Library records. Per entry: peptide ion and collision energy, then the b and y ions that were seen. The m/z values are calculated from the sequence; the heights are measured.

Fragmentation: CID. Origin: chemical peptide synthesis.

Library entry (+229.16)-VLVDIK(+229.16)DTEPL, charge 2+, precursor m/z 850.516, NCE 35
329.24	5	b_1
442.32	4	b_2
541.39	4	b_3
563.88	7	b_6^2
621.40	44	b_7^2
656.42	20	b_4
671.92	10	b_8^2
736.44	100	b_9^2
769.50	3	b_5
784.97	25	b_10^2
931.53	4	y_6
1044.61	12	y_7
1159.64	4	y_8
1258.71	2	y_9
1371.79	4	y_10
1471.88	3	b_9

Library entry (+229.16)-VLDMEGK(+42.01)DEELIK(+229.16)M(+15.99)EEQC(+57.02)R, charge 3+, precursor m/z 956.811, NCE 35
329.24	18	b_1
335.15	2	y_2
442.32	15	b_2
463.21	20	y_3
522.78	3	b_7^2
557.35	90	b_3
580.30	2	b_8^2
592.25	22	y_4
613.30	5	y_7^2
644.82	3	b_9^2
669.84	5	y_8^2
688.39	15	b_4
709.34	4	b_10^2
721.29	11	y_5
726.38	17	y_9^2
765.88	3	b_11^2
790.90	14	y_10^2
817.43	41	b_5
822.42	5	b_12^2
855.42	41	y_11^2
868.33	11	y_6
874.45	14	b_6
912.94	13	y_12^2
997.99	3	y_13^2
1001.05	54	b_13^2
1026.50	38	y_14^2
1044.56	25	b_7
1074.57	9	b_14^2
1091.02	5	y_15^2
1139.09	15	b_15^2
1156.54	100	y_16^2
1159.59	74	b_8
1203.61	27	b_16^2
1214.06	10	y_17^2
1225.59	8	y_7
1267.64	10	b_17^2
1270.60	40	y_18^2
1288.63	29	b_9
1338.67	6	y_8
1347.66	19	b_18^2
1417.67	17	b_10
1451.75	2	y_9
1530.76	7	b_11
1643.84	6	b_12

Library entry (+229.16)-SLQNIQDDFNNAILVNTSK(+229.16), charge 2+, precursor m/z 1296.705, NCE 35
376.28	64	y_1
430.29	14	b_2
463.31	14	y_2
558.34	18	b_3
564.36	21	y_3
651.88	4	y_10^2
672.39	43	b_4
678.40	50	y_4
777.47	39	y_5
782.93	7	y_12^2
785.47	39	b_5
840.44	7	y_13^2
890.55	96	y_6
904.47	7	y_14^2
913.53	32	b_6
1003.63	32	y_7
1018.04	4	y_16^2
1028.56	100	b_7
1074.67	18	y_8
1138.61	7	y_18^2
1143.58	79	b_8
1188.71	18	y_9
1302.76	7	y_10
1404.70	11	b_10
1449.83	36	y_11
1518.74	29	b_11
1564.85	57	y_12
1589.78	32	b_12
1679.88	14	y_13
1702.86	46	b_13
1807.94	18	y_14
1815.94	36	b_14
1915.01	25	b_15
1921.02	4	y_15

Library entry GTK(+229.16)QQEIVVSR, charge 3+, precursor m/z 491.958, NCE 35
175.12	21	y_1
230.65	17	y_4^2
258.67	3	b_3^2
262.15	7	y_2
287.19	7	y_5^2
322.70	24	b_4^2
351.71	7	y_6^2
361.22	24	y_3
386.73	31	b_5^2
415.74	10	y_7^2
451.25	31	b_6^2
460.29	72	y_4
479.77	100	y_8^2
507.79	21	b_7^2
516.33	21	b_3
557.33	17	b_8^2
573.37	55	y_5
606.86	10	b_9^2
644.39	10	b_4
650.38	28	b_10^2
658.40	28	y_9^2
702.41	41	y_6
830.47	10	y_7

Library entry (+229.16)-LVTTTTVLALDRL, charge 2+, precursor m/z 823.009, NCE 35
288.20	36	y_2
343.25	64	b_1
403.23	4	y_3
442.32	50	b_2
516.31	11	y_4
543.37	29	b_3
551.83	4	y_10^2
587.35	21	y_5
644.42	18	b_4
700.44	21	y_6
745.47	32	b_5
757.46	71	b_12^2
799.50	18	y_7
846.51	25	b_6
900.55	21	y_8
945.58	36	b_7
1001.60	32	y_9
1058.67	46	b_8
1102.65	36	y_10
1129.70	32	b_9
1203.69	100	y_11
1242.79	11	b_10
1302.76	89	y_12
1357.81	43	b_11

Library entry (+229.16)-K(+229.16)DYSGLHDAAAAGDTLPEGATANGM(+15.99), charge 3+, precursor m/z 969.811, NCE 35
351.73	2	b_2^2
509.20	5	y_5
587.43	2	b_1
630.36	5	b_7^2
637.26	2	y_7
687.87	24	b_8^2
702.46	10	b_2
723.39	19	b_9^2
758.91	17	b_10^2
766.30	5	y_8
794.43	31	b_11^2
829.95	64	b_12^2
858.46	10	b_13^2
863.36	48	y_9
865.52	10	b_3
893.39	5	y_19^2
915.97	33	b_14^2
949.93	14	y_20^2
952.55	21	b_4
978.44	5	y_21^2
1009.57	7	b_5
1023.04	100	b_16^2
1071.57	5	b_17^2
1077.49	2	y_11
1122.66	5	b_6
1136.09	21	b_18^2
1164.60	5	b_19^2
1200.12	26	b_20^2
1249.54	2	y_13
1250.64	14	b_21^2
1259.71	2	b_7
1286.16	14	b_22^2
1320.57	2	y_14
1343.18	7	b_23^2
1371.69	5	b_24^2
1374.74	5	b_8

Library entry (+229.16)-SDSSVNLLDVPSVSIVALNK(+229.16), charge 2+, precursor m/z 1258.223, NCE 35
376.28	5	y_1
432.23	7	b_2
490.32	8	y_2
519.26	3	b_3
603.40	7	y_3
606.29	9	b_4
674.44	12	y_4
678.43	4	y_11^2
705.36	8	b_5
773.51	9	y_5
819.40	24	b_6
886.59	5	y_6
932.49	24	b_7
955.58	2	y_16^2
973.62	16	y_7
999.10	5	y_17^2
1042.61	2	y_18^2
1045.57	18	b_8
1072.69	4	y_8
1100.13	4	y_19^2
1159.72	12	y_9
1160.60	100	b_9
1259.67	7	b_10
1355.85	40	y_11
1356.72	22	b_11
1470.87	15	y_12
1542.82	5	b_13
1583.96	13	y_13
1629.85	2	b_14
1697.04	4	y_14
1811.08	8	y_15
1842.01	3	b_16
1913.04	4	b_17

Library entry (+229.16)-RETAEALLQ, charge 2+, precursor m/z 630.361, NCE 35
260.16	13	y_2
344.20	5	b_4^2
373.24	2	y_3
386.27	4	b_1
408.72	26	b_5^2
444.28	30	y_4
500.78	81	b_7^2
515.31	6	b_2
557.33	100	b_8^2
573.32	12	y_5
616.36	7	b_3
687.40	3	b_4
745.41	1	y_7
816.44	10	b_5
887.48	14	b_6
1000.56	44	b_7
1113.65	35	b_8

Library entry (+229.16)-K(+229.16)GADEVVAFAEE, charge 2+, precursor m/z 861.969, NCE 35
348.14	1	y_3
495.21	1	y_4
529.82	28	b_6^2
566.25	4	y_5
579.35	52	b_7^2
587.43	2	b_1
614.87	100	b_8^2
644.45	10	b_2
665.31	2	y_6
688.40	83	b_9^2
715.49	8	b_3
830.51	46	b_4
959.56	5	b_5
1058.62	6	b_6
1157.69	8	b_7
1228.73	6	b_8

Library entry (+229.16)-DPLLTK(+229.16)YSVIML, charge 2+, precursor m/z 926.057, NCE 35
345.20	14	b_1
555.33	3	b_3
563.87	6	b_6^2
645.40	6	b_7^2
668.42	5	b_4
688.91	34	b_8^2
725.39	2	y_6
738.45	60	b_9^2
769.47	3	b_5
794.99	100	b_10^2
860.51	62	b_11^2
1082.65	3	y_7
1183.70	6	y_8
1296.78	3	y_9
1376.82	2	b_8
1506.92	17	y_11
1588.97	1	b_10

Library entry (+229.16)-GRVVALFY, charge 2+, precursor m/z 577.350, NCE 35
182.08	3	y_1
321.22	4	b_4^2
329.15	16	y_2
413.28	47	b_6^2
442.23	6	y_3
443.29	7	b_2
486.81	100	b_7^2
513.27	10	y_4
542.36	8	b_3
612.34	1	y_5
641.43	5	b_4
711.41	3	y_6
712.47	7	b_5
825.55	33	b_6
972.62	10	b_7

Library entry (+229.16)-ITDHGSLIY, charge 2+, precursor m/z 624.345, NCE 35
295.17	2	y_2
348.70	3	b_4^2
377.21	6	b_5^2
402.70	1	y_7^2
420.72	37	b_6^2
477.27	100	b_7^2
533.81	85	b_8^2
559.33	5	b_3
689.36	1	y_6
696.39	6	b_4
753.41	2	b_5
840.44	3	b_6
953.53	4	b_7

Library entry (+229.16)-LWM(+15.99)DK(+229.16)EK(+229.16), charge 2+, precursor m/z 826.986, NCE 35
343.25	15	b_1
376.28	27	y_1
489.31	7	y_4^2
505.32	8	y_2
529.33	12	b_2
574.83	4	b_5^2
639.35	8	b_6^2
655.86	15	y_6^2
676.37	5	b_3
791.40	54	b_4
862.58	100	y_3
977.60	11	y_4
1124.64	5	y_5
1148.65	2	b_5
1277.70	9	b_6
1310.72	8	y_6